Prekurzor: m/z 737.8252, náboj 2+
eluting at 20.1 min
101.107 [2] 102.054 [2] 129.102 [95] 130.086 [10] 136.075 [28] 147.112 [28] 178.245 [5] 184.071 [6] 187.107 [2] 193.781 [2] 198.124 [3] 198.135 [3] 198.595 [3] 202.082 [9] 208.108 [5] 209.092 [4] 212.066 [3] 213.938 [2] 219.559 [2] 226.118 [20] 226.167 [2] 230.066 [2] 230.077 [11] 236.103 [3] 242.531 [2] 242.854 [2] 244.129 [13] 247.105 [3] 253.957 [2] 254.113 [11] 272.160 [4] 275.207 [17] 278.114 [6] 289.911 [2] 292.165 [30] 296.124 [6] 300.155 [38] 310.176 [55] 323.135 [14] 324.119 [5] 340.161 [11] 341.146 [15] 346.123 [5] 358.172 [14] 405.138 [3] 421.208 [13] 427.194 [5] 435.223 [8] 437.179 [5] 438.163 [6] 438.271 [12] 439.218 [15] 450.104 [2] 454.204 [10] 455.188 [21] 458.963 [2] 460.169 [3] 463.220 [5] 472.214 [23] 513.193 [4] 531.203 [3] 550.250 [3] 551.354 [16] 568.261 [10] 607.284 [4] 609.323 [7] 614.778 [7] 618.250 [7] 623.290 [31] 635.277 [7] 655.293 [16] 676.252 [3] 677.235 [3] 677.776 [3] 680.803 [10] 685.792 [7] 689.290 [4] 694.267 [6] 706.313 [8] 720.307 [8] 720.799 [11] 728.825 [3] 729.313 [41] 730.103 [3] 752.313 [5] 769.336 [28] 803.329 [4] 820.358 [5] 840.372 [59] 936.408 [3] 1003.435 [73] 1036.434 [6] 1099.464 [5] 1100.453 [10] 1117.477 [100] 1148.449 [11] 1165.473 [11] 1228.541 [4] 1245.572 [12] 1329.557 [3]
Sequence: NDKNYANSEEYK (confident)
Formula: C62H91N17O25 | Explained intensity: 74% | Observed mass: 1473.636 Da | Order not fixed by the main ion series: none
Ion assignments: {"147.11": "y1", "310.18": "y2", "439.22": "y3", "568.26": "y4", "655.29": "y5", "769.34": "y6", "840.37": "y7", "1003.44": "y8", "1117.48": "y9", "1245.57": "y10", "623.29": "y10^2", "680.80": "y11^2", "230.08": "b2", "358.17": "b3", "472.21": "b4", "635.28": "b5", "706.31": "b6", "820.36": "b7", "1036.43": "b9", "1165.47": "b10", "129.10": "y1-18", "130.09": "y1-17", "292.17": "y2-18", "421.21": "y3-18", "550.25": "y4-18", "752.31": "y6-17", "1099.46": "y9-18", "1100.45": "y9-17", "1228.54": "y10-17", "614.78": "y10-17^2", "212.07": "b2-18", "340.16": "b3-18", "341.15": "b3-17", "455.19": "b4-17", "618.25": "b5-17", "689.29": "b6-17", "803.33": "b7-17", "1148.45": "b10-17", "202.08": "a2", "607.28": "a5", "728.83": "precursor-18^2", "729.31": "precursor-17^2", "244.13": "internal DK", "278.11": "internal NY", "346.12": "internal SEE", "460.17": "internal NSEE", "101.11": "imm. K", "102.05": "imm. E", "136.08": "imm. Y"}

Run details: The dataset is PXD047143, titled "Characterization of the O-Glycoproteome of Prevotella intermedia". organism=Prevotella intermedia ATCC 25611 = DSM 20706. Recorded for this sample: strain: ATCC 25611. Cleaved with trypsin. The experiment used Orbitrap Fusion Lumos as its mass spectrometer.